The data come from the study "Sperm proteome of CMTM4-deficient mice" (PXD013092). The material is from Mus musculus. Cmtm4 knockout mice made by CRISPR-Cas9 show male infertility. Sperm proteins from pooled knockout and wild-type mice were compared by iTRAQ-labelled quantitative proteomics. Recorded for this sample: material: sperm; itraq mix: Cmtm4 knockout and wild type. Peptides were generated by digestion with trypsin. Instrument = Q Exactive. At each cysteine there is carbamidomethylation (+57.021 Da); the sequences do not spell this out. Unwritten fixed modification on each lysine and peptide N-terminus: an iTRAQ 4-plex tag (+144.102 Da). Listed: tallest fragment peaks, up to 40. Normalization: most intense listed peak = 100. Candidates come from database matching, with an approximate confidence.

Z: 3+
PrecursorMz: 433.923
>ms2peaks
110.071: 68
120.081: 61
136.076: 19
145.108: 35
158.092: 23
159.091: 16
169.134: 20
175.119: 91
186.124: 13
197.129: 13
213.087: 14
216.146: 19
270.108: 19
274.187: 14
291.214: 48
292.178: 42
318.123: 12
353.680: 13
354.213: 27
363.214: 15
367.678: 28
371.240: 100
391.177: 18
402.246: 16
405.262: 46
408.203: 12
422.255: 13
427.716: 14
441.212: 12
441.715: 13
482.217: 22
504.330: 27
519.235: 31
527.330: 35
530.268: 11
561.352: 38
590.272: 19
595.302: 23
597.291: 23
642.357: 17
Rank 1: FLVGPDGVPVR, 99%
Mods: only the fixed ones
Monoisotopic mass: 1298.7469 Da
Bonds covered: 9 of 10
Protein: Glutathione peroxidase 1 (Gpx1, P11352)
Species: Mus musculus
Explained peaks:
* 175.119 = y_1 +R
* 274.187 = y_2 +V
* 371.240 = y_3 +P
* 186.124 = y_3++
* 527.330 = y_5 +GV
* 642.357 = y_6 +D
* 292.178 = b_1 +F
* 405.262 = b_2 +L
* 504.330 = b_3 +V
* 561.352 = b_4 +G
* 158.092 = y_1-NH3
* 354.213 = y_3-NH3
* 169.134 = int VP-CO
* 197.129 = int VP
* 213.087 = int PD
* 270.108 = int GPD
* 120.081 = Imm-F
* 145.108 = whole tag